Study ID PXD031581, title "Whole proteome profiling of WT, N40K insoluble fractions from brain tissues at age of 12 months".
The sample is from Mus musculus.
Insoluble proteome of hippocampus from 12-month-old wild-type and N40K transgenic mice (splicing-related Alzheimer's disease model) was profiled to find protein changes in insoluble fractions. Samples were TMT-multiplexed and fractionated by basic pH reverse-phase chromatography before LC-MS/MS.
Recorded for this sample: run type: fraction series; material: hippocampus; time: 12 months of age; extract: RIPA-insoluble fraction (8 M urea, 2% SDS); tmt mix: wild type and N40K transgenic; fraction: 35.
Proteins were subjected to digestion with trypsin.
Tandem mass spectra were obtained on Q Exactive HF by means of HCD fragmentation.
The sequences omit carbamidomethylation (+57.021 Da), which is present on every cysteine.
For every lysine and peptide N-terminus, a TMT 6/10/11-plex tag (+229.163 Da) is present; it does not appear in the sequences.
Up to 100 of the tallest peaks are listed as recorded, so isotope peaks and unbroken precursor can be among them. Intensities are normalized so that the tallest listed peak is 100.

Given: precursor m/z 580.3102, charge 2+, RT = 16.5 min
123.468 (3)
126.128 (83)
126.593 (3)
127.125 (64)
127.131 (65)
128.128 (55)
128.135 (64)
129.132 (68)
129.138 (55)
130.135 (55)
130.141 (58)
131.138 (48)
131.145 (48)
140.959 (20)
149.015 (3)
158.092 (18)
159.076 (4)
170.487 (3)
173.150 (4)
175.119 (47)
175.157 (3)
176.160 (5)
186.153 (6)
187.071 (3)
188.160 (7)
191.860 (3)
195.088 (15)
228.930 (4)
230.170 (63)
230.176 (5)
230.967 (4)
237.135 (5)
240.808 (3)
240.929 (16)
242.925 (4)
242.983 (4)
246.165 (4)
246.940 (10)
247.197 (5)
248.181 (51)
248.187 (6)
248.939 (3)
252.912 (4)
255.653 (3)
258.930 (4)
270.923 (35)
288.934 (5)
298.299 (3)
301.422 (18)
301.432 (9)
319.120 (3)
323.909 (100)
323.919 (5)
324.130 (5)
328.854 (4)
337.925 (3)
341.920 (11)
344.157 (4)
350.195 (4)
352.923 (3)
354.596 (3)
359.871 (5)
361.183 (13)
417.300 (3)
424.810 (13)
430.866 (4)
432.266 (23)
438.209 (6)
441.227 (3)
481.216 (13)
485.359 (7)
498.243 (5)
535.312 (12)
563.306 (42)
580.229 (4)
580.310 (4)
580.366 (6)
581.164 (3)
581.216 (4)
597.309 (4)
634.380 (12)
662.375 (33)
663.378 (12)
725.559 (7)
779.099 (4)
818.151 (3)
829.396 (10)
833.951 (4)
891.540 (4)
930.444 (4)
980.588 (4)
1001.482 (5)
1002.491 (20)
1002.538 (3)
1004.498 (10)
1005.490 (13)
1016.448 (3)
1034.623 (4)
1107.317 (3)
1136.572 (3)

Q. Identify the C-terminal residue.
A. Residue: arginine (R).

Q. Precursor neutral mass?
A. From (m/z − 1.00728) × 2 we get 1158.606 Da.

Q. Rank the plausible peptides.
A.
1. TTMVHGER 0.99

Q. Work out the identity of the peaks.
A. 126.13 -> reporter ion, 127.13 -> reporter ion, 127.13 -> reporter ion, 128.13 -> reporter ion, 128.14 -> reporter ion, 129.13 -> reporter ion, 129.14 -> reporter ion, 130.14 -> reporter ion, 130.14 -> reporter ion, 131.14 -> reporter ion, 131.15 -> reporter ion, 158.09 -> y1-NH3, 175.12 -> y1, 230.17 -> tag ion, 324.13 -> internal HGE, 344.16 -> y3-NH3, 361.18 -> y3, 432.27 -> b2, 481.22 -> y4-NH3, 498.24 -> y4, 535.31 -> a3, 563.31 -> b3, 580.31 -> p++, 597.31 -> y5, 634.38 -> a4, 662.38 -> b4, 663.38 -> b4 13C, 829.40 -> y7

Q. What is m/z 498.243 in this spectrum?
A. m/z 498.243: y4, the last 4 residues (HGER), charge 1+.

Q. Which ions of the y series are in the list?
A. y1, y3, y4, y5 and y7.